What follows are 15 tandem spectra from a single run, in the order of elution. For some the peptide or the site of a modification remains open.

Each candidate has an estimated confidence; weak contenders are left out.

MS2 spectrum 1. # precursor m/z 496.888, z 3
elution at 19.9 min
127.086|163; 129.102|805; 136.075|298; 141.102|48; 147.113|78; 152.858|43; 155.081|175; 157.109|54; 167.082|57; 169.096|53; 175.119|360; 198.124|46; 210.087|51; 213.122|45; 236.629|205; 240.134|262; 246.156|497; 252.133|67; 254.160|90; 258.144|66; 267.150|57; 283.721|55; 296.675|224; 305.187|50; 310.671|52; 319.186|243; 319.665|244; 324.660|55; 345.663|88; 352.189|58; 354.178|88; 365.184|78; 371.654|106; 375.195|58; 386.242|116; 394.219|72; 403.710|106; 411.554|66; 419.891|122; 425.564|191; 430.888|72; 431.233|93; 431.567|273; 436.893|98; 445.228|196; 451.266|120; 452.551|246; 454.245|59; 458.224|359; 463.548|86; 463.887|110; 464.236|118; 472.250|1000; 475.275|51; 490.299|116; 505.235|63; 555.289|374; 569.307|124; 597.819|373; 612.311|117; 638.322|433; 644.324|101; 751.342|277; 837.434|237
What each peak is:
y4 472.250
y2 246.156
y5-H3PO4 555.289
y1 175.119
b2-H2O 240.134
b6-H3PO4²⁺ 319.186
y4²⁺ 236.629
b3 386.242
b2 258.144
y4-H2O 454.245
y3 375.195
y1-H2O 157.109
Sequences that fit:
  KEKT(ph)PATT(ph)PEAR, 0.90
  KEKTPAT(ph)T(ph)PEAR, 0.05
Positional isomers that this scan does not fully resolve.
PTMs: phosphorylation on T4 and phosphorylation on T8
Share of listed intensity explained: 31%

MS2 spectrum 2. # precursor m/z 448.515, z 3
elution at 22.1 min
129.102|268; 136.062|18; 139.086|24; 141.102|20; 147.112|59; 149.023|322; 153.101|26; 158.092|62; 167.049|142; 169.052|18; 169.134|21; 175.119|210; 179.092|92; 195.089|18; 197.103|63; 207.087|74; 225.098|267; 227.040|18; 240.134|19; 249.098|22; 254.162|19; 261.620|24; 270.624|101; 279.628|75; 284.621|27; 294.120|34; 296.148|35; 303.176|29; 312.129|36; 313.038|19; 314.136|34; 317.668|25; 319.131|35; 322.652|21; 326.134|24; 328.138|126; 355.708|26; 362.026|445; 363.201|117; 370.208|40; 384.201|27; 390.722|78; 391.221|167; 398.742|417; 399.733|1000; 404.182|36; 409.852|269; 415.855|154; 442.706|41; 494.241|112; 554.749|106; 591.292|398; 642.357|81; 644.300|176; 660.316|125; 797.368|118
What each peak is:
y5 591.292
b2 225.098
y1 175.119
precursor-H3PO4³⁺ 415.855
b6-H3PO4²⁺ 328.138
y6-H3PO4 660.316
y7-H3PO4 797.368
y3 363.201
y4 494.241
y10-H3PO4²⁺ 554.749
b2-H2O 207.087
a2 197.103
y1-NH3 158.092
y8-H3PO4²⁺ 442.706
int. SHS 312.129
y5²⁺ 296.148
int. SHS-H2O 294.120
b5-H2O²⁺ 284.621
Sequences that fit:
  HSHSHS(ph)PMSTR, 0.90
  HSHS(ph)HSPMSTR, 0.10
Positional isomers that this scan does not fully resolve.
PTMs: phosphorylation on S6
Share of listed intensity explained: 33%
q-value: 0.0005

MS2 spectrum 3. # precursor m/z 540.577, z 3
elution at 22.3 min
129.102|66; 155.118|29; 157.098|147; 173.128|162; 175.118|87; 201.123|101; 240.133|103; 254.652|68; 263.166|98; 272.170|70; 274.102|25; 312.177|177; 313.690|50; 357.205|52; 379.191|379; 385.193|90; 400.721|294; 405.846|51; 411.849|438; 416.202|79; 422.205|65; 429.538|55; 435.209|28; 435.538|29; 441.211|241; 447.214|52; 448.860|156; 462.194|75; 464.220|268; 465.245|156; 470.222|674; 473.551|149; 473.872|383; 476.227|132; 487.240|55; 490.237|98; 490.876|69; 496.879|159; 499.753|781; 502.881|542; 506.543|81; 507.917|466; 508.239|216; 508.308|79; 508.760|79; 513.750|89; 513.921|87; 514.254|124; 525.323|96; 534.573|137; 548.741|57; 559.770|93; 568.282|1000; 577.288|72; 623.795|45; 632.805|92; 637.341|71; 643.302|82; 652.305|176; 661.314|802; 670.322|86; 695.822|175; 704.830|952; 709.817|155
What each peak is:
y10-H3PO4²⁺ 568.282
y13-H3PO4²⁺ 704.830
y12-H3PO4²⁺ 661.314
y9-H3PO4²⁺ 499.753
y13³⁺ 502.881
precursor-H3PO4³⁺ 507.917
y12³⁺ 473.872
y7²⁺ 400.721
a2 173.128
y8²⁺ 465.245
precursor-H2O³⁺ 534.573
b3-H2O 240.133
b2 201.123
y4²⁺ 263.166
y4 525.323
y11-H3PO4²⁺ 632.805
y1 175.118
y2 272.170
y4-NH3²⁺ 254.652
y9²⁺ 548.741
y6²⁺ 357.205
y5²⁺ 313.690
int. SGE 274.102
Sequences that fit:
  LSGEHS(ph)ESSTPRPR, 0.98
PTMs: phosphorylation on S6
Share of listed intensity explained: 55%

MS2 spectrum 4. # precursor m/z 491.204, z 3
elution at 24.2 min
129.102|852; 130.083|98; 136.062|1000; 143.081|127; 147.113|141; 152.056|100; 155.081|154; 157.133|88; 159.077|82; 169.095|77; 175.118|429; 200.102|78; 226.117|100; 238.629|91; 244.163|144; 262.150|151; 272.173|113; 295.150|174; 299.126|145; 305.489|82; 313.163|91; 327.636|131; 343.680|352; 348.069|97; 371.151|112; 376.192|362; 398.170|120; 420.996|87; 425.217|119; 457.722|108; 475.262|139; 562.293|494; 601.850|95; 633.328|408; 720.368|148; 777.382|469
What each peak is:
y5 562.293
y8 777.382
y1 175.118
y6 633.328
y3 376.192
y2 262.150
y7 720.368
b6-H3PO4²⁺ 299.126
y4 475.262
b7-H3PO4²⁺ 327.636
b8-H3PO4²⁺ 371.151
y9²⁺ 457.722
int. SA 159.077
Sequences that fit:
  S(ph)MTSAHGSASVNSR, 0.60
  SMTS(ph)AHGSASVNSR, 0.20
  SMT(ph)SAHGSASVNSR, 0.15
Positional isomers that this scan does not fully resolve.

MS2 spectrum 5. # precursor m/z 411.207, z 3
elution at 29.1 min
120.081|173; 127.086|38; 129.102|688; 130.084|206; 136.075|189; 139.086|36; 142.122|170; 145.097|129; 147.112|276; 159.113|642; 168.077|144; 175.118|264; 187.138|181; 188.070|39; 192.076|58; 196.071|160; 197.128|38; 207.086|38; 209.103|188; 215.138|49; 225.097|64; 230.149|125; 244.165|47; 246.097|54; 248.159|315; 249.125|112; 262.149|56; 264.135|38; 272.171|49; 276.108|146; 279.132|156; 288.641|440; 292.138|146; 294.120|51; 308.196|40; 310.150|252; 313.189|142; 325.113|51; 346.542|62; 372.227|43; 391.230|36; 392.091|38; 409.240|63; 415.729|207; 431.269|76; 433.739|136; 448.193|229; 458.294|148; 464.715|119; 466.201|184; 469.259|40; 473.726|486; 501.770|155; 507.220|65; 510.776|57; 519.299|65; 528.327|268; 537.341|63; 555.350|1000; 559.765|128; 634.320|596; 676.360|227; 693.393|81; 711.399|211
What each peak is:
y5 555.350
y1-H2O 129.102
y8²⁺ 473.726
y2 248.159
y1 147.112
int. TAH 310.150
y7-H3PO4 711.399
y1-NH3 130.084
y4 458.294
int. TAH-H2O 292.138
y10²⁺ 559.765
y2-H2O 230.149
y8-H2O²⁺ 464.715
y5-H2O 537.341
int. PPLT 409.240
y10-H3PO4²⁺ 510.776
b2 215.138
int. PPL 308.196
b2-H2O 197.128
Sequences that fit:
  ITAHSS(ph)PPLTK, 0.90
  ITAHS(ph)SPPLTK, 0.10
Positional isomers that this scan does not fully resolve.
PTMs: phosphorylation on S6
Share of listed intensity explained: 41%

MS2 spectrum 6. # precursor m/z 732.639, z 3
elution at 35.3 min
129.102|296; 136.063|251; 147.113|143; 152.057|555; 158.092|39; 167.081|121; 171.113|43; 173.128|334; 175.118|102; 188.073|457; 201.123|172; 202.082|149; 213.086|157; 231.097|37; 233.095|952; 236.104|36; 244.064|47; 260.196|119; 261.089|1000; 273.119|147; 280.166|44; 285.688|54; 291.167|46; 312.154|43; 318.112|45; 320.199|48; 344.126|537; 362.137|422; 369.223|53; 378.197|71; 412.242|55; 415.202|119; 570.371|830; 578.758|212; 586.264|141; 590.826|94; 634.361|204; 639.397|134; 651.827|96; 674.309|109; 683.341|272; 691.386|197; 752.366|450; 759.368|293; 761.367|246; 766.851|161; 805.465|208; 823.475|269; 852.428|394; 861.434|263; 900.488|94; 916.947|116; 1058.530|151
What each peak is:
b2 261.089
a2 233.095
y5 570.371
b3-H2O 344.126
b3 362.137
y1-H2O 129.102
y8-H3PO4 823.475
int. SNA 273.119
y1 147.113
y6-H3PO4 639.397
y2 260.196
y8-H3PO4²⁺ 412.242
y5²⁺ 285.688
y6-H3PO4²⁺ 320.199
Sequences that fit:
  METVSNASSSS(ph)NPSS(ph)PGRIK, 0.25
  METVSNASSS(ph)SNPSS(ph)PGRIK, 0.15
  METVSNAS(ph)SSSNPSS(ph)PGRIK, 0.15
  METVSNASS(ph)SSNPSS(ph)PGRIK, 0.15
  something else, 0.30
Positional isomers that this scan does not fully resolve.

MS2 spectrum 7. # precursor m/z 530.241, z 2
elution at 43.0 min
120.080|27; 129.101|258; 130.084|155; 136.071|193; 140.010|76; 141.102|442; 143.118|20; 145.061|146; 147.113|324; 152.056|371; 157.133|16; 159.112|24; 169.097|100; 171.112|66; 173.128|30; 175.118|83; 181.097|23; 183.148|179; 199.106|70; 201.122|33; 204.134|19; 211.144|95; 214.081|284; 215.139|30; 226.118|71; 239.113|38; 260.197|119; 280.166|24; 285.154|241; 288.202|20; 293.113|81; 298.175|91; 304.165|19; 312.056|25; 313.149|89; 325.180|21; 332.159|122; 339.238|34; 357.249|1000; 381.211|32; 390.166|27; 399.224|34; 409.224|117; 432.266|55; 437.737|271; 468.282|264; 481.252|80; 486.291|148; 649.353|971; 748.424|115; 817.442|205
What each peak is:
y3 357.249
y5 649.353
y1 147.113
b3-H3PO4 214.081
y8-H3PO4²⁺ 437.737
y4-H2O 468.282
y1-H2O 129.101
y7-H3PO4 817.442
int. PL-CO 183.148
y1-NH3 130.084
y4 486.291
b2 145.061
y2 260.197
y7-H3PO4²⁺ 409.224
y6 748.424
int. PL 211.144
b4-H3PO4 313.149
int. YE 293.113
precursor-H3PO4²⁺ 481.252
y3-H2O 339.238
int. YEP 390.166
b3 312.056
y5²⁺ 325.180
Sequences that fit:
  SGS(ph)VYEPLK, 0.99
PTMs: phosphorylation on S3
Share of listed intensity explained: 68%
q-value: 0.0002

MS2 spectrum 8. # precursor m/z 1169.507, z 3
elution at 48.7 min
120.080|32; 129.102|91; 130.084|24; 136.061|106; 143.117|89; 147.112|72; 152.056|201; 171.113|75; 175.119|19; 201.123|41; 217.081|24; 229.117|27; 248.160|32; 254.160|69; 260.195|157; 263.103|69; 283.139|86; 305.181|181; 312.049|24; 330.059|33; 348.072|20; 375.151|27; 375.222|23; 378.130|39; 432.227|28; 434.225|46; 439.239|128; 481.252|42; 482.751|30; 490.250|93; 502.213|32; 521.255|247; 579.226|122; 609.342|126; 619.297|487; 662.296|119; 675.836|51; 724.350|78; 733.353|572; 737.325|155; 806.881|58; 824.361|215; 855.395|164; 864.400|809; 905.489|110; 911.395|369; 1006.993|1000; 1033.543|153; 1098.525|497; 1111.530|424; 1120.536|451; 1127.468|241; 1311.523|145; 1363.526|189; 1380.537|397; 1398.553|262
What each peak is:
y9 911.395
y14-H3PO4 1398.553
y5 521.255
y11 1127.468
y8 824.361
y3 305.181
y7 737.325
b11 1033.543
y13-H3PO4 1311.523
int. PGQR 439.239
b6 609.342
b9 905.489
y1-H2O 129.102
a2 143.117
int. PGQ 283.139
b2 171.113
y1 147.112
y4 434.225
int. DFD 378.130
immonium F 120.080
y2 248.160
int. TGTD 375.151
y1-NH3 130.084
Sequences that fit:
  VAPGQRPAQGATGTDLDFDLSS(ph)DSESSSESEGTK, 0.65
  VAPGQRPAQGATGTDLDFDLS(ph)SDSESSSESEGTK, 0.20
  something else, 0.15
Positional isomers that this scan does not fully resolve.

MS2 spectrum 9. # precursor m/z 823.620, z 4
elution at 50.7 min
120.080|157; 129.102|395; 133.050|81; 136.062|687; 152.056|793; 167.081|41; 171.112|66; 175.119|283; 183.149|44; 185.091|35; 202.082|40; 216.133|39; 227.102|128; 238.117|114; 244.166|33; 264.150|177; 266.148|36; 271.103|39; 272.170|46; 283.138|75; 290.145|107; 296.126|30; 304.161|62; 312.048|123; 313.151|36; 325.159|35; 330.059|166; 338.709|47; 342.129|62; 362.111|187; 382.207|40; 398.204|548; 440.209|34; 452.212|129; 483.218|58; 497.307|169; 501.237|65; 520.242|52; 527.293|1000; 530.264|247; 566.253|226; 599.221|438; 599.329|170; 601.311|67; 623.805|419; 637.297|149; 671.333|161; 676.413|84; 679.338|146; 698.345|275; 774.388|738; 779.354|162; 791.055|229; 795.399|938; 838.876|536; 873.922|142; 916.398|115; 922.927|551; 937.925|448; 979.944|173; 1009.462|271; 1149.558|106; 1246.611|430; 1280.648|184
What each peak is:
y7 795.399
y7²⁺ 398.204
y11 1246.611
y11²⁺ 623.805
y1 175.119
y6 698.345
int. PQGGPE 566.253
int. PPS(ph) 362.111
b8 671.333
int. PPEQ 452.212
y10 1149.558
int. PQG 283.138
b2 171.112
y2 304.161
int. PPA 266.148
b5-H2O 440.209
Sequences that fit:
  VAESAAAAPQGGPELPPS(ph)PAS(ph)PPEQPPAPEER, 0.85
  something else, 0.15
PTMs: phosphorylation on S18 and phosphorylation on S21
Share of listed intensity explained: 29%
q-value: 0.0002

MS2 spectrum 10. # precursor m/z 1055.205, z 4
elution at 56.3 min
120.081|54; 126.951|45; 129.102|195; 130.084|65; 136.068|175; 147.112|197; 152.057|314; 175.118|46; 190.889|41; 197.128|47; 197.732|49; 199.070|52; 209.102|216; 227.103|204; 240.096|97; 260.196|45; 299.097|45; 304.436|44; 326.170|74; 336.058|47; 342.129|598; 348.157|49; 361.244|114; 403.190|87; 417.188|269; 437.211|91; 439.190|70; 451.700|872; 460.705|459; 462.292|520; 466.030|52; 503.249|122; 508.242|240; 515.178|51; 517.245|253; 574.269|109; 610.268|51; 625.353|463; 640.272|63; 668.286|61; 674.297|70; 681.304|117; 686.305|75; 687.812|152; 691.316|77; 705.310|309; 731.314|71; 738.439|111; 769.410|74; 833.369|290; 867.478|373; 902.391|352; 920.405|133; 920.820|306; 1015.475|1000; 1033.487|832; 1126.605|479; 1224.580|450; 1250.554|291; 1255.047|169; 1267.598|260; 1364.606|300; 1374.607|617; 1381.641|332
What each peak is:
b9-H2O 1015.475
b8-H2O²⁺ 451.700
b9 1033.487
b12 1374.607
int. PED 342.129
y4 462.292
y5 625.353
b8²⁺ 460.705
y7 867.478
b8-H2O 902.391
y12-H3PO4 1381.641
b6 705.310
y10 1250.554
b7 833.369
b7²⁺ 417.188
y11-H3PO4 1267.598
b9²⁺ 517.245
b9-H2O²⁺ 508.242
b2 209.102
int. PE 227.103
y1 147.112
y1-H2O 129.102
b12²⁺ 687.812
b8 920.405
int. PEDPLE 681.304
y3 361.244
y6 738.439
b5 574.269
b4 437.211
y12-H3PO4²⁺ 691.316
int. DPL 326.170
y12-H2O²⁺ 731.314
y11-H2O²⁺ 674.297
y1-NH3 130.084
y2 260.196
Sequences that fit:
  AHVEHMQSLPEDPLETS(ph)KEEEELNDS(ph)SEELYTTIK, 0.35
  AHVEHMQSLPEDPLETS(ph)KEEEELNDSS(ph)EELYTTIK, 0.25
  AHVEHMQSLPEDPLET(ph)SKEEEELNDS(ph)SEELYTTIK, 0.20
  AHVEHMQSLPEDPLET(ph)SKEEEELNDSS(ph)EELYTTIK, 0.15
Positional isomers that this scan does not fully resolve.

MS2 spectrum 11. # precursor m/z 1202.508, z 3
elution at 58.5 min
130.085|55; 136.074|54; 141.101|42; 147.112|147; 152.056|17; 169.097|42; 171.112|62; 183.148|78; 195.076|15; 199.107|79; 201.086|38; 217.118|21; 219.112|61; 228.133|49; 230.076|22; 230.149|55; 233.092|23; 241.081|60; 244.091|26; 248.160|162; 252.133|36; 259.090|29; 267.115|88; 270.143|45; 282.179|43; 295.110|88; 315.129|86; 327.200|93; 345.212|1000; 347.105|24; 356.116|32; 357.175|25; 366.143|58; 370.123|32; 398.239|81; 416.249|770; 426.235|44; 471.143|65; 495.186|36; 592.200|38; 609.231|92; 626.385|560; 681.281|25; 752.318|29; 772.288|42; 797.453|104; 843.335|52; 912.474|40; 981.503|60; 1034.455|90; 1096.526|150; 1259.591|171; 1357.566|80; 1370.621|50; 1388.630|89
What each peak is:
y3 345.212
y4 416.249
y6 626.385
y12-H3PO4 1259.591
y2 248.160
y11-H3PO4 1096.526
y1 147.112
y8 797.453
y3-H2O 327.200
b5 609.231
b10 1034.455
y13-H3PO4 1388.630
a2 267.115
b2 295.110
int. AEN 315.129
y4-H2O 398.239
y12 1357.566
int. PT 199.107
int. PT-CO 171.112
int. EE-H2O 241.081
y10-H3PO4 981.503
b3 366.143
y1-NH3 130.085
y2-H2O 230.149
immonium Y 136.074
int. VQ 228.133
int. PTA 270.143
int. PTAGV 426.235
int. PIA 282.179
int. AP-CO 141.101
int. AP 169.097
y9 912.474
b5-NH3 592.200
int. AE 201.086
int. PTA-H2O 252.133
b4 495.186
int. EE 259.090
int. EN 244.091
int. VQE 357.175
int. DN 230.076
Sequences that fit:
  YMAENPTAGVVQEEEEDNLEYDS(ph)DGNPIAPTK, 0.99
PTMs: phosphorylation on S23
Share of listed intensity explained: 90%

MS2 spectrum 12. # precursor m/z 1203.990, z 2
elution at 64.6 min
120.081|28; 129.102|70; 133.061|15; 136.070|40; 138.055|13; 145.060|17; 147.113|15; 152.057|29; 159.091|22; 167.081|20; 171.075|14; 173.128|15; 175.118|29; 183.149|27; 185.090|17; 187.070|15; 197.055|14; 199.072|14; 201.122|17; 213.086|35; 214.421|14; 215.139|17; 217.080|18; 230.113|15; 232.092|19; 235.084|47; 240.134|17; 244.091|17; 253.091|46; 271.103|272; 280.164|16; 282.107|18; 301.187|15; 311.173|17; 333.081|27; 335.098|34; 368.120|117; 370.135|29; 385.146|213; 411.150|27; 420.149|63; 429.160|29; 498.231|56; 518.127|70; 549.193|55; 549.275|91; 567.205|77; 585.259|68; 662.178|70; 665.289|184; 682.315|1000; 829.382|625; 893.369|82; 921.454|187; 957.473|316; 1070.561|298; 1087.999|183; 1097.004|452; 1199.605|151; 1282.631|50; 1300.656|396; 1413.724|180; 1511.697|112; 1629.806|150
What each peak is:
y6 682.315
y7 829.382
y11 1300.656
y8 957.473
y9 1070.561
y2 271.103
y3 385.146
y16²⁺ 921.454
y6-NH3 665.289
y12 1413.724
y10 1199.605
y14 1629.806
y3-NH3 368.120
int. PSINH 549.275
y5 585.259
y4 498.231
y11-H2O 1282.631
y2-H2O 253.091
int. PD 213.086
int. PDSE 429.160
immonium F 120.081
int. PS-H2O 167.081
b3 232.092
int. SE 217.080
int. IT 215.139
b2 145.060
int. PS 185.090
int. SI 201.122
int. SI-CO 173.128
int. SE-H2O 199.072
Sequences that fit:
  SGSS(ph)S(ph)PDSEITELKFPSINHD, 0.90
  SGS(ph)SS(ph)PDSEITELKFPSINHD, 0.05
Positional isomers that this scan does not fully resolve.
PTMs: phosphorylation on S4 and phosphorylation on S5
Share of listed intensity explained: 72%
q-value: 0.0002

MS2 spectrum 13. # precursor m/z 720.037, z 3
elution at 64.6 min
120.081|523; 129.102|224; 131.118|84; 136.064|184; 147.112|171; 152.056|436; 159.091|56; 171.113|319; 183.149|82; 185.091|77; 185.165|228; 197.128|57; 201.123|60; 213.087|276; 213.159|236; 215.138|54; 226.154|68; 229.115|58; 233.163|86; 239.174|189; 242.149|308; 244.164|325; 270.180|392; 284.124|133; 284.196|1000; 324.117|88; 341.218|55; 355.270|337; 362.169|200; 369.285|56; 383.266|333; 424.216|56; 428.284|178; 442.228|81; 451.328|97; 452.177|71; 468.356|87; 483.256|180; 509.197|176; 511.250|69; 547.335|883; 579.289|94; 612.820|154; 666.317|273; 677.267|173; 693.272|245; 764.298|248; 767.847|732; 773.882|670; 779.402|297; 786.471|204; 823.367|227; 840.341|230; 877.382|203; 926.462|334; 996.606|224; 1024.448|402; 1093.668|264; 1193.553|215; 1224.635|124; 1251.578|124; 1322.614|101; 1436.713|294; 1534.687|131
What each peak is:
b3 284.196
y14²⁺ 767.847
immonium F 120.081
y8 1024.448
int. GLV 270.180
a4 355.270
b4 383.266
y2 244.164
b2 171.113
int. LQ 242.149
y7-H3PO4 779.402
y14-H3PO4 1436.713
int. PD 213.087
y6-H3PO4 666.317
y6 764.298
int. LV 213.159
int. LV-CO 185.165
y15-NH3²⁺ 823.367
y1-H2O 129.102
y7 877.382
y5 677.267
y1 147.112
y12-H3PO4²⁺ 612.820
int. PDA 284.124
y14 1534.687
y11 1251.578
y12-H3PO4 1224.635
y12 1322.614
y5-H3PO4 579.289
y4-H3PO4 442.228
int. PD-CO 185.091
int. PDAGGL 511.250
y2-H2O 226.154
int. LS 201.123
int. VLQ 341.218
Sequences that fit:
  LGLVLQPDAGGLFLSHES(ph)PK, 0.99
PTMs: phosphorylation on S18
Share of listed intensity explained: 60%
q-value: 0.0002

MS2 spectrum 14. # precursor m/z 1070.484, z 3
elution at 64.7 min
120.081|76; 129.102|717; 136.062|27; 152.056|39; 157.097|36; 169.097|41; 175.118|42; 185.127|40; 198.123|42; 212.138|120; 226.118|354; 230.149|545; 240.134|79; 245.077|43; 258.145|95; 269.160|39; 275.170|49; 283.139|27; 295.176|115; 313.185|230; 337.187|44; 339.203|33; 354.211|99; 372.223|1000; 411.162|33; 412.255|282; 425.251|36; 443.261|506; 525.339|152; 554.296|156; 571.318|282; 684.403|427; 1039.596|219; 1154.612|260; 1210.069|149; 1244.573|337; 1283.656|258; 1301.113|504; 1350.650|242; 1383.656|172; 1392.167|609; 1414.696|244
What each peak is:
y3 372.223
y1-H2O 129.102
b2 230.149
y4 443.261
y6 684.403
int. PQ 226.118
y5 571.318
b4-H3PO4 412.255
y10 1154.612
y11 1283.656
y12 1414.696
b3-H3PO4 313.185
y9 1039.596
y5-NH3 554.296
b5-H3PO4 525.339
b2-H2O 212.138
y3-H2O 354.211
y2-NH3 258.145
immonium F 120.081
y2 275.170
int. DE 245.077
int. PQ-CO 198.123
int. AP 169.097
y4-H2O 425.251
b3-H3PO4²⁺ 157.097
b3 411.162
Sequences that fit:
  TKT(ph)VLS(ph)LFDEEEDKMEDQNIIQAPQK, 0.90
  T(ph)KTVLS(ph)LFDEEEDKMEDQNIIQAPQK, 0.10
Positional isomers that this scan does not fully resolve.
PTMs: phosphorylation on T3 and phosphorylation on S6
Share of listed intensity explained: 72%
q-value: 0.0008

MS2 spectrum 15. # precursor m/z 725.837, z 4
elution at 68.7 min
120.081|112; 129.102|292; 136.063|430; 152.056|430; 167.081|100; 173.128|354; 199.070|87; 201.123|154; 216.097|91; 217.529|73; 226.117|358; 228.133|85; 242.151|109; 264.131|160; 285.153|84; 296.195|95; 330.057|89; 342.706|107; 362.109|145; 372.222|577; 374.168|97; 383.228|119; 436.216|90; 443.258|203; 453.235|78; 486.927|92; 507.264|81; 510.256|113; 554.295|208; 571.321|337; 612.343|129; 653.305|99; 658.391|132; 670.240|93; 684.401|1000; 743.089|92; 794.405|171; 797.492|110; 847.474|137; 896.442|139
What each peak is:
y6 684.401
y3 372.222
int. PQ 226.117
a2 173.128
y5 571.321
y1-H2O 129.102
y5-NH3 554.295
y4 443.258
b2 201.123
b4-H3PO4 383.228
immonium F 120.081
y7 797.492
int. IQ 242.151
y6²⁺ 342.706
b3-H2O 296.195
int. NI 228.133
Sequences that fit:
  TVLS(ph)LFDEEEDKMEDQNIIQAPQK, 0.85
  T(ph)VLSLFDEEEDKMEDQNIIQAPQK, 0.05
Positional isomers that this scan does not fully resolve.
PTMs: phosphorylation on S4
Share of listed intensity explained: 57%
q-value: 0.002

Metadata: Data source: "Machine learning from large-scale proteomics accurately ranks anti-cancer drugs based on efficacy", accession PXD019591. Taxon: Homo sapiens. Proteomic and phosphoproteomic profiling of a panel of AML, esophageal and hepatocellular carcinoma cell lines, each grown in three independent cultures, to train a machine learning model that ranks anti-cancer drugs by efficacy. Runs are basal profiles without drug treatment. Sample details: material: cancer cell line. Digestion: trypsin. Which instrument? Q Exactive Plus.